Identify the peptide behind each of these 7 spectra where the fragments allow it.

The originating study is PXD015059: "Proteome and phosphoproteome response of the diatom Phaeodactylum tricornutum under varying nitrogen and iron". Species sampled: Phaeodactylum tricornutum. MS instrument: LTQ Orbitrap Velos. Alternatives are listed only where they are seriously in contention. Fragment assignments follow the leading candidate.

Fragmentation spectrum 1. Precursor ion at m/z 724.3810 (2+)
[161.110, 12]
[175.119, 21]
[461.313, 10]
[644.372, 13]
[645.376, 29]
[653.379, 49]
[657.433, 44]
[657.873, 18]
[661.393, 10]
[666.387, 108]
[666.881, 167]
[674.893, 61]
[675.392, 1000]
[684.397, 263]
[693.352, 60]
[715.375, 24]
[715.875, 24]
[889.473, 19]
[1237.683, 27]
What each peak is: none
Assignment: unknown

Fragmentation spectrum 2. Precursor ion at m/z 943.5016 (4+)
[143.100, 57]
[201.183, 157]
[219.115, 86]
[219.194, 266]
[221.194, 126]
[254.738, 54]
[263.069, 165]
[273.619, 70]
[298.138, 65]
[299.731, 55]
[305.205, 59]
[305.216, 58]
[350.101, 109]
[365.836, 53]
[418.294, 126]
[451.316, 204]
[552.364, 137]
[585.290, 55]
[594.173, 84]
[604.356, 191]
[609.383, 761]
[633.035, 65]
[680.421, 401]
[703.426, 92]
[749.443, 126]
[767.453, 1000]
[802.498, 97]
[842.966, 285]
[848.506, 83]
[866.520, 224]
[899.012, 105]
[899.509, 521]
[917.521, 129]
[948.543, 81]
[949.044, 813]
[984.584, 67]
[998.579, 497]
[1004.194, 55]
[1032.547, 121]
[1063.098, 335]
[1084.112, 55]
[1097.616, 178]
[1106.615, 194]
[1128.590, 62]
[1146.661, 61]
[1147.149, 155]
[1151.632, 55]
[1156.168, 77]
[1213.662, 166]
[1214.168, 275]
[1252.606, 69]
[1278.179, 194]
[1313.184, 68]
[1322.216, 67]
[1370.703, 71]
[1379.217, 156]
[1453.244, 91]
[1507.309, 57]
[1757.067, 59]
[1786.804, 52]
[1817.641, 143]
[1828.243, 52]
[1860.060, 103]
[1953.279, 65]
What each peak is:
263.069,internal-DM[Oxidation]
305.216,tag ion
350.101,internal-SDM[Oxidation]
418.294,b1
451.316,y1
552.364,y2
604.356,b3
609.383,y3
680.421,y4
703.426,b4
749.443,y5-H2O
767.453,y5
802.498,b5
842.966,b10++
848.506,y6-H2O
866.520,y6
899.509,b11++
917.521,b6
949.044,b12++
998.579,b13++
1032.547,b7
1063.098,b14++
1097.616,b15-H2O++
1106.615,b15++
1128.590,y8
1147.149,b16-H2O++
1213.662,b17++
1214.168,b17++ isotope
1278.179,b18++
1313.184,b19-NH3++
1370.703,b20-NH3++
1379.217,b20++
Assignment: [iTRAQ8plex]-IADVVDDGYK[iTRAQ8plex]LVVESVDESDM[Oxidation]VSAGTK[iTRAQ8plex] picked at isotope +1 [0.99]
Formula: C142[13C]21H269N38[15N]3O57S

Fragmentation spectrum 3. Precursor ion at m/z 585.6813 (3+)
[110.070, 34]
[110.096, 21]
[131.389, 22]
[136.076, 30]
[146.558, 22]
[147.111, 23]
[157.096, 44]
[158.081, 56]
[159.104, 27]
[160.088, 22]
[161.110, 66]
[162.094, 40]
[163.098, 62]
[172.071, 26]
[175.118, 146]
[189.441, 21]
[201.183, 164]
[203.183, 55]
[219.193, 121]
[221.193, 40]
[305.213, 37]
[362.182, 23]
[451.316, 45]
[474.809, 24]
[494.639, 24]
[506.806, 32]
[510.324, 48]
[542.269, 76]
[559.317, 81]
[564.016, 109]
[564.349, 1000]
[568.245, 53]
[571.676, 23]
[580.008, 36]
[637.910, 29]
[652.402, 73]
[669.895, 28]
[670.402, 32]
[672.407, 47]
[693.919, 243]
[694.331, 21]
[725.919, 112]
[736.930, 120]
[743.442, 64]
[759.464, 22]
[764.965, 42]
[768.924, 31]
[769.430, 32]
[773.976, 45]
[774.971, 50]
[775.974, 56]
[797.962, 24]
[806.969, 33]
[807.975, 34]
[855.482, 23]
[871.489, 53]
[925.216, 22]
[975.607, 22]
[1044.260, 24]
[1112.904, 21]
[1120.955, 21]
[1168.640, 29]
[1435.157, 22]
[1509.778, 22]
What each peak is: none
Assignment: not identified

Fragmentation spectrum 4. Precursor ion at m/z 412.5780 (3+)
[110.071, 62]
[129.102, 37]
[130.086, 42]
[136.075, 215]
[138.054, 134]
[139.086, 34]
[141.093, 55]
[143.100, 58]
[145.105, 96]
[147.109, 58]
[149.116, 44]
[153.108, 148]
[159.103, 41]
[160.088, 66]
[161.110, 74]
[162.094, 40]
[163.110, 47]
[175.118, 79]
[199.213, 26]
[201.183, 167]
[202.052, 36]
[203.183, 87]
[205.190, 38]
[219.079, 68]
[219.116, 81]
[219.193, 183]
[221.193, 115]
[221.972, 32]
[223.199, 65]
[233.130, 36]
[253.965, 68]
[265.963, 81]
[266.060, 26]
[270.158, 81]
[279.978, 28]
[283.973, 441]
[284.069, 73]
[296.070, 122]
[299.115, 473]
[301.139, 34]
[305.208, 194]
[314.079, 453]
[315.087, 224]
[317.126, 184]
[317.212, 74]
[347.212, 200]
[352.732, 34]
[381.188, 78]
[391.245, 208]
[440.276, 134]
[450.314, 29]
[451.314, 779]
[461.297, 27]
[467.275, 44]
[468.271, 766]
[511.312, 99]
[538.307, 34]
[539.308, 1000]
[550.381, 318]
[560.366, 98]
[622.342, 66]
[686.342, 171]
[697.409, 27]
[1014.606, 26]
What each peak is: none
Assignment: not identified

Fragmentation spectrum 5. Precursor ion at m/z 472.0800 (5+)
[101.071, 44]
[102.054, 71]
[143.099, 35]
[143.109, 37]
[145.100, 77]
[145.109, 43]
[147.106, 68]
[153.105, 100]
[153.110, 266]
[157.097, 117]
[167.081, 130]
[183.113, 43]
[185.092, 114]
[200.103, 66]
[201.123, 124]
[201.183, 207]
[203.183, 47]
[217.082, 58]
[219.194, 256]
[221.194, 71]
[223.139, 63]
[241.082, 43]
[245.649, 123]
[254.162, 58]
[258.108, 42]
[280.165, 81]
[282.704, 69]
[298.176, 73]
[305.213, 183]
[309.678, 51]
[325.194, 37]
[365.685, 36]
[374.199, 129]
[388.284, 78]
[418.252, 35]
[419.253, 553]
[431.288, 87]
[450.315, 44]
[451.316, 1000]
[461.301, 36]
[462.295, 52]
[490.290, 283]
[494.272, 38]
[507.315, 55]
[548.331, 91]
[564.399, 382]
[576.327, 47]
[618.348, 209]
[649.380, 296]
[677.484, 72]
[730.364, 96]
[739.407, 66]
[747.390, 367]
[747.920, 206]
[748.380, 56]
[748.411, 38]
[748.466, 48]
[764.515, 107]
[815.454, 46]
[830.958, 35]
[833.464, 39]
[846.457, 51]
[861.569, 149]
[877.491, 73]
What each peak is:
101.071,imm. Q
102.054,imm. E
157.097,internal-PS-CO
167.081,internal-PS-H2O
183.113,internal-VT-H2O
185.092,internal-PS
200.103,internal-AQ
201.123,internal-VT
217.082,internal-TD
258.108,internal-QE
280.165,internal-PSL-H2O
282.704,y2++
298.176,internal-PSL
305.213,tag ion
419.253,b1
431.288,y5++
451.316,y1
462.295,a2
490.290,b2
548.331,internal-DK[iTRAQ8plex]
564.399,y2
618.348,b3
649.380,internal-TDK[iTRAQ8plex]
677.484,y3
730.364,b4-NH3
739.407,b8-NH3++
747.390,b4
747.920,b8++
748.411,b8++ isotope
764.515,y4
830.958,b10-H2O++
846.457,b5
861.569,y5
Assignment: [iTRAQ8plex]-NAQEVTDK[iTRAQ8plex]PSLIK[iTRAQ8plex] picked at isotope +1 [0.99]
Formula: C83[13C]21H179N26[15N]3O31

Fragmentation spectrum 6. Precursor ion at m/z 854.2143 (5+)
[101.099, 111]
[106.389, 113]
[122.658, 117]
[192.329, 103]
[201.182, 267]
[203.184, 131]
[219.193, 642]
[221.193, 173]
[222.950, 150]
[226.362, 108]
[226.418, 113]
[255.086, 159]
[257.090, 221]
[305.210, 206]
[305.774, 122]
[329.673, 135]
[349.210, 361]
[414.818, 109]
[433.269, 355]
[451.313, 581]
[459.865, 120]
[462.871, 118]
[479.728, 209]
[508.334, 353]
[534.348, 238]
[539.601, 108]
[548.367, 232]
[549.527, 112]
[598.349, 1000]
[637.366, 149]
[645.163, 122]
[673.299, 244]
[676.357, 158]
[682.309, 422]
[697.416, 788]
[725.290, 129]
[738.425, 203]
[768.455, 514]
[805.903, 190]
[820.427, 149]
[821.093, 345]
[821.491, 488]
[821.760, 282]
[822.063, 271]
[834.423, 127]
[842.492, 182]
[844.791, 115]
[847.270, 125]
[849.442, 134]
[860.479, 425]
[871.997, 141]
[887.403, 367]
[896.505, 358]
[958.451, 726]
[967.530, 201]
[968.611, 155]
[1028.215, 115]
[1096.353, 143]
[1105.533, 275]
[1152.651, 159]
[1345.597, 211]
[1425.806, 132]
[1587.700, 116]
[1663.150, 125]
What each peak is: none
Assignment: no confident match

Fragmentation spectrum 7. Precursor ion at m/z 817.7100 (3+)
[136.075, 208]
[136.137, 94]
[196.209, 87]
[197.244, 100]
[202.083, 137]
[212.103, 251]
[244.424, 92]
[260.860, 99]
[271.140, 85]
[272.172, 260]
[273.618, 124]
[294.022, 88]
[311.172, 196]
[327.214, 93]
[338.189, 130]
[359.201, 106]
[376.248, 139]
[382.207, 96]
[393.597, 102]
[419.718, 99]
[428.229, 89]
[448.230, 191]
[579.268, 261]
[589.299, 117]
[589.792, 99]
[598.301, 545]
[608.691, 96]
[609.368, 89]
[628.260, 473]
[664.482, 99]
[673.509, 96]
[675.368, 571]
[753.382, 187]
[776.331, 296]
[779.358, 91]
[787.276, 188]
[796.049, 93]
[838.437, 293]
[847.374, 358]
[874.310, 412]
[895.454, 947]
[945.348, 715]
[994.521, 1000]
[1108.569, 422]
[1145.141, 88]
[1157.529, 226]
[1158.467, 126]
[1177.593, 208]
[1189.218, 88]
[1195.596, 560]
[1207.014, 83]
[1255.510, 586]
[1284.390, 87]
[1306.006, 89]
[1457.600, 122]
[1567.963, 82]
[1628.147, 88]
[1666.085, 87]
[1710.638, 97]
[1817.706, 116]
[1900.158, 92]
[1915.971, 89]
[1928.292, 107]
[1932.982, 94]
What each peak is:
136.075,imm. Y
202.083,internal-NS
212.103,internal-PN
271.140,internal-GVN
272.172,y2
311.172,internal-PNV
359.201,y3
376.248,b1
382.207,internal-PNVA
428.229,y4-H3PO4
579.268,y11-H3PO4++
628.260,y11++
675.368,b4
776.331,y7-H3PO4
787.276,y6
796.049,parent-CH4SO+++
838.437,b5
847.374,y8-H3PO4
874.310,y7
895.454,b6
945.348,y8
994.521,b7
1108.569,b8
1157.529,y11-H3PO4
1158.467,y10
1177.593,b9-H2O
1195.596,b9
1255.510,y11
Assignment: [iTRAQ8plex]-AANNYGVNSPNVASNM[Oxidation]S[Phospho]SPR picked at isotope +1 [0.75]; alternatively [iTRAQ8plex]-AANNYGVNSPNVASNM[Oxidation]SS[Phospho]PR picked at isotope +1 [0.20]